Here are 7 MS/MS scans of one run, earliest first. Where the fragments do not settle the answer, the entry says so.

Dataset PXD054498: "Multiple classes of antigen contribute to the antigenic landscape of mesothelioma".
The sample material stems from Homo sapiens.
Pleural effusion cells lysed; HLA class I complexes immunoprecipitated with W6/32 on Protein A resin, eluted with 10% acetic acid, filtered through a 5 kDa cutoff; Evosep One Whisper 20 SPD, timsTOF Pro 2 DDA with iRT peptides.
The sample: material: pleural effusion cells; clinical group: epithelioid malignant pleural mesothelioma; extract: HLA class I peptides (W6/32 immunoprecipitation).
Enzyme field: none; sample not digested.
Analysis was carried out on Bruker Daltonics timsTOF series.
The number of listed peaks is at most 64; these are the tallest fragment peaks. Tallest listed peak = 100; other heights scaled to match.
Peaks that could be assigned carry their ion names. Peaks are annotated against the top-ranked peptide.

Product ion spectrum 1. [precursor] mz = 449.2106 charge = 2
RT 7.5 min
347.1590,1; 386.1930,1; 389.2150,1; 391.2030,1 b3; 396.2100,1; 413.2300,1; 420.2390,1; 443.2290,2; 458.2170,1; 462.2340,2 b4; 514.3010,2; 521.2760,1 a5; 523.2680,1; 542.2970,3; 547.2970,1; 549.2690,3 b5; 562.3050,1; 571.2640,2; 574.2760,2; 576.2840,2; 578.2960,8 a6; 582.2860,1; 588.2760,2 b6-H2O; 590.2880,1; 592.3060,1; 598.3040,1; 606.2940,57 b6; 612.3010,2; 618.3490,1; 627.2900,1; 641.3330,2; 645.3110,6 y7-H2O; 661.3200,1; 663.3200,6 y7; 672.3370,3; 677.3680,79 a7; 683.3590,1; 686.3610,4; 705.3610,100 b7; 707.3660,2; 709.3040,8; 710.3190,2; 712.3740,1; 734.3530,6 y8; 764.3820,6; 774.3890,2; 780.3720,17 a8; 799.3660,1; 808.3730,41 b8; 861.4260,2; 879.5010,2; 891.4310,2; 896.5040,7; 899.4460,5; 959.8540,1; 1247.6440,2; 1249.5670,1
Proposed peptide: YARASGVCA, confident, 99%
Modifications: none | Intensity explained: 79% | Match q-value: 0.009

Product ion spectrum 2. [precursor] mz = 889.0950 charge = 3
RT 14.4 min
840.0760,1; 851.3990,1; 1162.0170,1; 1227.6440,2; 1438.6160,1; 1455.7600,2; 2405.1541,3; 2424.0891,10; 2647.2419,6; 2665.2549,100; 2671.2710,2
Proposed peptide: unidentified

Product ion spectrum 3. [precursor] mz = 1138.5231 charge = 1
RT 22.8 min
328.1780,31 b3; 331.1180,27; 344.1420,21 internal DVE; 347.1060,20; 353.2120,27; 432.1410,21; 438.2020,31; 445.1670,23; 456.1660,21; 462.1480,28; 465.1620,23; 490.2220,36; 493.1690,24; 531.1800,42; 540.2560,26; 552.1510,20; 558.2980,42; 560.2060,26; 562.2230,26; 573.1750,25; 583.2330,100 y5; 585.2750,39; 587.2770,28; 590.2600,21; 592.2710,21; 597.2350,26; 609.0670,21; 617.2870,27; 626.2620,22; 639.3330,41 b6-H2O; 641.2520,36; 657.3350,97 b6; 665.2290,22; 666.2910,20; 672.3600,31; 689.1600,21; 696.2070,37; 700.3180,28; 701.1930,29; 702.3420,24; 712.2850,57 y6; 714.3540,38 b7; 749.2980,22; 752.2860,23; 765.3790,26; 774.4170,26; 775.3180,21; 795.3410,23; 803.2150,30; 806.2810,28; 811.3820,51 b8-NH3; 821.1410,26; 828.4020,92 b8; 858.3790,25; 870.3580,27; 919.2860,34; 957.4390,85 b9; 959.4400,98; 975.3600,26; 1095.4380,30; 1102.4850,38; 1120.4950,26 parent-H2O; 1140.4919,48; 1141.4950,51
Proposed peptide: VLDVETGNEY, fairly confident, 95%
Modifications: none | Intensity explained: 29% | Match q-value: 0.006

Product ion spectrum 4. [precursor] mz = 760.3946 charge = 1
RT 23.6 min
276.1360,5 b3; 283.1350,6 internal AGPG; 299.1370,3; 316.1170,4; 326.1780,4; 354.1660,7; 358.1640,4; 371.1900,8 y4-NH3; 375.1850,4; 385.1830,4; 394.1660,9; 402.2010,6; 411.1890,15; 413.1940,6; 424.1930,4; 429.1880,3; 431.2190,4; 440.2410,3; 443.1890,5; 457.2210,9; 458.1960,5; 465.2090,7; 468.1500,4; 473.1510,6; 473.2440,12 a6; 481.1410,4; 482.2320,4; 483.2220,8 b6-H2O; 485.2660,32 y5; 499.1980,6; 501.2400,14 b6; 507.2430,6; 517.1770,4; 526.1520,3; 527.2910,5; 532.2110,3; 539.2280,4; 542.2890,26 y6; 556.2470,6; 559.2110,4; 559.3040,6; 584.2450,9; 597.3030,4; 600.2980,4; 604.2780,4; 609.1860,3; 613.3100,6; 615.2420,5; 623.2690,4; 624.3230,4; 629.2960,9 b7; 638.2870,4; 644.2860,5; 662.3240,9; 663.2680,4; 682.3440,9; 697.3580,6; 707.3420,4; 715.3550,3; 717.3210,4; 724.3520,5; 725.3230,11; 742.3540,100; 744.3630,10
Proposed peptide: FAGPGAQL, fairly confident, 95%
Modifications: none | Intensity explained: 24% | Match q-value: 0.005

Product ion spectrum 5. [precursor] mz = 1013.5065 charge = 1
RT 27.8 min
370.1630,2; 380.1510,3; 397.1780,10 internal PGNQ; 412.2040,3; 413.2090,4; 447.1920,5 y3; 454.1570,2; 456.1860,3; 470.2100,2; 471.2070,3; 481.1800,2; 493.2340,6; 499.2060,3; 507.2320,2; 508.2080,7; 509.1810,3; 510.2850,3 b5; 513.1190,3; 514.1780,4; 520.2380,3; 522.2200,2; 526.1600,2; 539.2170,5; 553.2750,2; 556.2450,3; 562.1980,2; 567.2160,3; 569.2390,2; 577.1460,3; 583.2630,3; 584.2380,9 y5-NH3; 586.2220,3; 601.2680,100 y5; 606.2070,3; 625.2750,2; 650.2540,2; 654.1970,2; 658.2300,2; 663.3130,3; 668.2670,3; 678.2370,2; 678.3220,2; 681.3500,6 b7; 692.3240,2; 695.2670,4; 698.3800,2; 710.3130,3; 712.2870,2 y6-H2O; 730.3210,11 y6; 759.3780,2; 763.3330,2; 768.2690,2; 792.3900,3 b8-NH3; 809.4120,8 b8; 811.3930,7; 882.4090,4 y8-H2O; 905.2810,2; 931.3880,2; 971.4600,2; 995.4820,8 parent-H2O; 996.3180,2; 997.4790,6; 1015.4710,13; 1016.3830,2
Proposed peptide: IAVEPGNQW, fairly confident, 95%
Modifications: none | Intensity explained: 51% | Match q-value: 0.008

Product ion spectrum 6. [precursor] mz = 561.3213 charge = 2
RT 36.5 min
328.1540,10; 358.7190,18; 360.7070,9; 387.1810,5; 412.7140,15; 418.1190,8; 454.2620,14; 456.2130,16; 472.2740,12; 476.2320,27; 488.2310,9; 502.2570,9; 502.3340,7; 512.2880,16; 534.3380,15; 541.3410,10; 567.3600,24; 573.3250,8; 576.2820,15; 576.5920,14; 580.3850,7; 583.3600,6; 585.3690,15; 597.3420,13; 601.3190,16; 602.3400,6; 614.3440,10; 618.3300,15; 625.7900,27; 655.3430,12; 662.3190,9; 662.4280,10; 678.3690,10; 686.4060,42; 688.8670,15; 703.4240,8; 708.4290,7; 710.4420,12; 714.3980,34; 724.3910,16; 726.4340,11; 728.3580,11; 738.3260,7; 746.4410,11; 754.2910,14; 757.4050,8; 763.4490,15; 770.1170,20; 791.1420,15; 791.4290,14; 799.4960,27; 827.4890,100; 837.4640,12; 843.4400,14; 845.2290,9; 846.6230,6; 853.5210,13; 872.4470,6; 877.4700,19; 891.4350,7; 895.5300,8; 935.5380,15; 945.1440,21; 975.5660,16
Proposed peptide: unidentified

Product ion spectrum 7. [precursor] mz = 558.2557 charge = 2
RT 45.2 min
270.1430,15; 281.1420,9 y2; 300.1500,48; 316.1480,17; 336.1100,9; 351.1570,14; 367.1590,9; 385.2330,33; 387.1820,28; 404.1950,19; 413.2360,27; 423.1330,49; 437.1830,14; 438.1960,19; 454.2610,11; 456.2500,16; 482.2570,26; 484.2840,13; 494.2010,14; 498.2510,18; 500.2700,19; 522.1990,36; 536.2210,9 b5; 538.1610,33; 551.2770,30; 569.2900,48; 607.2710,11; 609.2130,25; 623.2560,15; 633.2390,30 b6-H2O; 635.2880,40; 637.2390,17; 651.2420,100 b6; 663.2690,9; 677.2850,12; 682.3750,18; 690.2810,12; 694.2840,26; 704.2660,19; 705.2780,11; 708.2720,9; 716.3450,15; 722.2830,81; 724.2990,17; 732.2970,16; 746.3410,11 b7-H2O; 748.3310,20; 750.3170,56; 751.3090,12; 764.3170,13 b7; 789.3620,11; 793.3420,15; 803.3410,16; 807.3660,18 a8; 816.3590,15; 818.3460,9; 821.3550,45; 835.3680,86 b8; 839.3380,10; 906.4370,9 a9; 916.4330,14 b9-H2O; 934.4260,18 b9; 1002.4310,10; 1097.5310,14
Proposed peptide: PYACTDLAVY, fairly confident, 90%
Modifications: none | Intensity explained: 22% | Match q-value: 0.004